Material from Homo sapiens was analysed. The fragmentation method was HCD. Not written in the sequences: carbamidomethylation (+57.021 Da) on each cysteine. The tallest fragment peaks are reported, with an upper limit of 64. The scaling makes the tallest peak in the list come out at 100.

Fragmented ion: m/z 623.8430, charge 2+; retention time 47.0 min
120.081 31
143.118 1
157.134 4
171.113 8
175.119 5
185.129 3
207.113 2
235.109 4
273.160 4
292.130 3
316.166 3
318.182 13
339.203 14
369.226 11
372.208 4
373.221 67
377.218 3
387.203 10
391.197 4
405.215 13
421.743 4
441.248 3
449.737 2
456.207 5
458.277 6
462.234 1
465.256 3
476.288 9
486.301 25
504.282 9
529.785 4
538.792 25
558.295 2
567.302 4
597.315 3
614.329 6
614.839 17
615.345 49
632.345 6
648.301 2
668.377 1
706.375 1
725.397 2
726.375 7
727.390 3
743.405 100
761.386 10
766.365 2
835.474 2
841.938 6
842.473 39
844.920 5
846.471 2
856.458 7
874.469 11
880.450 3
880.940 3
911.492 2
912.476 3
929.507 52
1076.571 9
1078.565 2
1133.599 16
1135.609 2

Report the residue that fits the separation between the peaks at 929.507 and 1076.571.
Subtraction gives 147.064, which matches the residue mass of phenylalanine (F) (147.068).

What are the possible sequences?
LGFSVQELPTR
Match probability: 0.99

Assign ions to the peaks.
175.119 (y(1)) | 373.221 (y(3)) | 486.301 (y(4)) | 615.345 (y(5)) | 743.405 (y(6)) | 372.208 (y(6)++) | 842.473 (y(7)) | 421.743 (y(7)++) | 929.507 (y(8)) | 465.256 (y(8)++) | 1076.571 (y(9)) | 538.792 (y(9)++) | 1133.599 (y(10)) | 567.302 (y(10)++) | 171.113 (b(2)) | 318.182 (b(3)) | 405.215 (b(4)) | 504.282 (b(5)) | 632.345 (b(6)) | 761.386 (b(7)) | 874.469 (b(8)) | 725.397 (y(6)-H2O) | 726.375 (y(6)-NH3) | 911.492 (y(8)-H2O) | 912.476 (y(8)-NH3) | 529.785 (y(9)-H2O++) | 558.295 (y(10)-H2O++) | 387.203 (b(4)-H2O) | 614.329 (b(6)-H2O) | 856.458 (b(8)-H2O) | 143.118 (a(2)) | 377.218 (a(4)) | 476.288 (a(5)) | 846.471 (a(8)) | 614.839 (precursor-H2O++) | 207.113 (internal FS-CO) | 235.109 (internal FS) | 292.130 (internal GFS) | 391.197 (internal GFSV) | 462.234 (internal FSVQ) | 120.081 (immonium F)

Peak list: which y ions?
y1, y3, y4, y5, y6, y7, y8, y9 and y10.

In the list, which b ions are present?
b2, b3, b4, b5, b6, b7 and b8.

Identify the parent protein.
Protocadherin gamma-B4 (PCDHGB4, Q9UN71), residues 54 to 64; number of other genes with the same peptide: 1.

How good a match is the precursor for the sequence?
-0.2 ppm, based on a calculated m/z of 623.8431.